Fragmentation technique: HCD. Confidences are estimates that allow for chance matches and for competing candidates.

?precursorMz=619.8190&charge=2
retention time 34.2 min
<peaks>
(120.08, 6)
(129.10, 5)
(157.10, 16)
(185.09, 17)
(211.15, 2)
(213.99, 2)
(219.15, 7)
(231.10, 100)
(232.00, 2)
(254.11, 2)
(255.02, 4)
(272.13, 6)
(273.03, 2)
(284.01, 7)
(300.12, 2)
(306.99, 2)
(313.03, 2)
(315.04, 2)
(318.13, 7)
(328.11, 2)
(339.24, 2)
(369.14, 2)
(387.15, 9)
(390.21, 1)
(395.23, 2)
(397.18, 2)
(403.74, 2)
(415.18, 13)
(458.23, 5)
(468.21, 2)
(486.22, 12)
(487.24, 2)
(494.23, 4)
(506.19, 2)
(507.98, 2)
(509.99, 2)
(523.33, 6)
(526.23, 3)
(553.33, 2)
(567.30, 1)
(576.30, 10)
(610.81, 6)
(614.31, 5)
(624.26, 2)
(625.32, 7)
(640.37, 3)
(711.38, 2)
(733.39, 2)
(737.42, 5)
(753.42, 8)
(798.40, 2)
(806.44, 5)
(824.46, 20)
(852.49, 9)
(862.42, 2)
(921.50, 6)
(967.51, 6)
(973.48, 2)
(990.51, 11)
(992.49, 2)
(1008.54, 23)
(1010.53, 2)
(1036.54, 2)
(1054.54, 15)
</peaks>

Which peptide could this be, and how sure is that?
{"SPSDVKPLPSPD": "firm"}

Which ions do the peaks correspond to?
a_2 at 157.10 | b_2 at 185.09 | internal PL at 211.15 | y_2 at 231.10 | b_3-H2O at 254.11 | b_3 at 272.13 | y_3-H2O at 300.12 | y_3 at 318.13 | internal KPL at 339.24 | b_4-H2O at 369.14 | b_4 at 387.15 | internal PLPS at 395.23 | y_4-H2O at 397.18 | y_4 at 415.18 | a_5 at 458.23 | b_5-H2O at 468.21 | b_5 at 486.22 | y_11-H2O(2+) at 567.30 | y_11(2+) at 576.30 | precursor-H2O(2+) at 610.81 | b_6 at 614.31 | y_6 at 625.32 | b_7 at 711.38 | y_7 at 753.42 | b_8-H2O at 806.44 | b_8 at 824.46 | y_8 at 852.49 | b_9 at 921.50 | y_9 at 967.51 | b_10 at 1008.54 | y_10-H2O at 1036.54 | y_10 at 1054.54

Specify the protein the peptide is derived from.
Glycophorin-A (GYPA, P02724), residues 121 to 132.

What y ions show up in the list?
y2, y3, y4, y6, y7, y8, y9, y10 and y11.